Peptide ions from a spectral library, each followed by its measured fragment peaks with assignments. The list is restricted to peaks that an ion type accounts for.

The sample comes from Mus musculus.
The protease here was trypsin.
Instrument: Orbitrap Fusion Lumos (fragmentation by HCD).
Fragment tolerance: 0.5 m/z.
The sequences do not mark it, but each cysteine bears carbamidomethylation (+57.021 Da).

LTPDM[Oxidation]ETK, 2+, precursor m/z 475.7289
129.13 16 y1-H2O
130.12 24 y1-NH3
147.13 10 y1
187.12 39 a2
215.18 33 b2
248.17 7 y2
368.69 97 y6++
466.67 23 p-H2O++
639.20 7 y5
736.26 100 y6
737.27 33 y6 isotope
837.26 7 y7
Match confidence: near certain